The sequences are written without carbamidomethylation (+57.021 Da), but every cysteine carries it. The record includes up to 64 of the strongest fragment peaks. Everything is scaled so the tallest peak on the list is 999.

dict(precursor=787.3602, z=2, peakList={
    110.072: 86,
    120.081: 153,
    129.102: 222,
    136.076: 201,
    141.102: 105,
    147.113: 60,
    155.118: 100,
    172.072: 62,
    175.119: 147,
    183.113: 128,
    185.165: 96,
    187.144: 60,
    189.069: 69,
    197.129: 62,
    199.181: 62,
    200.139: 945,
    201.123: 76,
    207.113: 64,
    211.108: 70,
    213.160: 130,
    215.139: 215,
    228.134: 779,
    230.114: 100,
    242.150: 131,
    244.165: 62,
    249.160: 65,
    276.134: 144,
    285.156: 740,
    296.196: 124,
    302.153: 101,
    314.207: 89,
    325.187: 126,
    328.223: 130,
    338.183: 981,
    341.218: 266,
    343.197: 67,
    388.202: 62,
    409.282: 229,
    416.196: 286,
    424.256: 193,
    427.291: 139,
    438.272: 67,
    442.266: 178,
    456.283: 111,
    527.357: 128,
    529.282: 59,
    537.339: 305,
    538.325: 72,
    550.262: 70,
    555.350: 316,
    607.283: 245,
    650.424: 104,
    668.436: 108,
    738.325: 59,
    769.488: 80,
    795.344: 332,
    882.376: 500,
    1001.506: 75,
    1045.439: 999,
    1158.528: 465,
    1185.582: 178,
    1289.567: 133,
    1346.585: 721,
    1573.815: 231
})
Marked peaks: 136.076 = imm Y, 175.119 = y1, 189.069 = GM internal, 200.139 = a2, 211.108 = b2-NH3, 228.134 = b2, 285.156 = b3, 302.153 = IGM internal, 338.183 = y2, 388.202 = a4, 416.196 = b4, 529.282 = b5, 550.262 = y4, 607.283 = y5, 738.325 = y6, 795.344 = y7, 882.376 = y8, 1045.439 = y9, 1158.528 = y10, 1289.567 = y11, 1346.585 = y12
Peptide: NIGMIYSGMGPDYR (confidence 0.99)
Mods: none; Calculated monoisotopic mass: 1572.7065 Da; Source protein: Proteasome subunit alpha type (NEMVEDRAFT_v1g165493, A7S263); Residues the ladder does not order: N1-I2, P11-D12

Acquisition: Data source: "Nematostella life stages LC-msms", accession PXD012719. Sample origin: Nematostella vectensis. Protease for the digest: trypsin. Instrument | Q Exactive. Fragment peaks have been charge-reduced to 1+ wherever their charge could be determined.